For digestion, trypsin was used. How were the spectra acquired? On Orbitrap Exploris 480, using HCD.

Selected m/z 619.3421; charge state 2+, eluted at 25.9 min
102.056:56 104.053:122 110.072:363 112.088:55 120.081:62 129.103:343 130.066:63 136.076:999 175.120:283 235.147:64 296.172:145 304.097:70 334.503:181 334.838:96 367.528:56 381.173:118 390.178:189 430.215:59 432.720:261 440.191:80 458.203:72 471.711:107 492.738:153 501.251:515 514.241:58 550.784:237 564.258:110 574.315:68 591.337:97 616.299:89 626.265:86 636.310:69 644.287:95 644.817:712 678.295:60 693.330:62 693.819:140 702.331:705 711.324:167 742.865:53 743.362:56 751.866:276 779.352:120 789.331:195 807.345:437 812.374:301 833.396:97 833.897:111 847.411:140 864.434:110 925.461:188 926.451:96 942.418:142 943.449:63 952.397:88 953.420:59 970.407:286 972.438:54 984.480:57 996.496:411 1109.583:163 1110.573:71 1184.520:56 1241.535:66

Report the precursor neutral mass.
A neutral mass of 1236.670 Da follows from (m/z − 1.00728) × 2.

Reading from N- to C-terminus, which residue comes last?
Arginine (R)

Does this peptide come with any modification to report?
The answer is no.

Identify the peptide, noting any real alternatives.
- KLALTFGSMGGR | 0.99

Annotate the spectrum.
175.120 = y1 | 564.258 = y6 | 711.324 = y7 | 812.374 = y8 | 925.461 = y9 | 996.496 = y10 | 1109.583 = y11 | 104.053 = imm M | 112.088 = imm R-NH3 | 120.081 = imm F
Likely also present: EGDRWYYVDGMVHGSEPYRR (4+), giving 458.203 = b4 | 591.337 = y4 | 807.345 = b6 | 864.434 = y7 | 970.407 = b7 | 1241.535 = b10